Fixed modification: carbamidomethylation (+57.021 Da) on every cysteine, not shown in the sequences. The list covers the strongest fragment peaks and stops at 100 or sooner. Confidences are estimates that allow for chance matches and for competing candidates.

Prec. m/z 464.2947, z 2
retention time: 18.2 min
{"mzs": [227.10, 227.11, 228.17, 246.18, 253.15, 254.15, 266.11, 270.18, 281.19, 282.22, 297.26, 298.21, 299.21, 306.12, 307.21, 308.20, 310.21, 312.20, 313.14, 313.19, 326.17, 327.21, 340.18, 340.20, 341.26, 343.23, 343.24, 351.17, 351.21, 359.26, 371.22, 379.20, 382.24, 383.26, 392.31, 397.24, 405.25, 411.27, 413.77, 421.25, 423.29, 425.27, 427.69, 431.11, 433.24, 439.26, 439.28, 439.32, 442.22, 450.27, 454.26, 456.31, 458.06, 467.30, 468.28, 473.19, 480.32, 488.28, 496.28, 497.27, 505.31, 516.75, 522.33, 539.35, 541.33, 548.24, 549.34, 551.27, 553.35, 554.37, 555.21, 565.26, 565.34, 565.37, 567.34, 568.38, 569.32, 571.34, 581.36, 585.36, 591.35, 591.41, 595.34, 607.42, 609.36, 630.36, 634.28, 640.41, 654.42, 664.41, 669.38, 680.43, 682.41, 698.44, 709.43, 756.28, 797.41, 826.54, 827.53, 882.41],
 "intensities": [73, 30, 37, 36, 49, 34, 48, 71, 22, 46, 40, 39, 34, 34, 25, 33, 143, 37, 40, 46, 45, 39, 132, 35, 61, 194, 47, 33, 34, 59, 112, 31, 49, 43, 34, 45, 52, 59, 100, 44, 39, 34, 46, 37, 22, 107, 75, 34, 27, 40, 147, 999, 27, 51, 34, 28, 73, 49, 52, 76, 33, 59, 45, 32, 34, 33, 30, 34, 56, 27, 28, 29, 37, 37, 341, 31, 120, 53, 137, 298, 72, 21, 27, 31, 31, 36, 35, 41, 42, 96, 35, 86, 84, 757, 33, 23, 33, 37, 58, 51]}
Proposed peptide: TKLEPLVK, probability 99%
Modified residues: none
Matched intensity: 56%
Backbone bonds with an ion: 6 of 7
Residues the ladder does not order: V7-K8
Assignments: {"int EP": 227.10, "y2-H2O": 228.17, "y2": 246.18, "int PLV": 310.21, "int LEP": 340.18, "b3": 343.23, "y3": 359.26, "int KLE": 371.22, "b7-H2O^2": 382.24, "y7^2": 413.77, "y4-NH3": 439.28, "b4-H2O": 454.26, "y4": 456.31, "int KLEP": 468.28, "a5": 541.33, "y5-H2O": 567.34, "b5": 569.32, "y5": 585.36, "a6": 654.42, "b6-H2O": 664.41, "y6-H2O": 680.43, "b6": 682.41, "y6": 698.44, "y7": 826.54}

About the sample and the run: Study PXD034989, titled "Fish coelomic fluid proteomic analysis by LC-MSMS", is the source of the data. Proteolysis was carried out with trypsin. MS used: timsTOF Pro.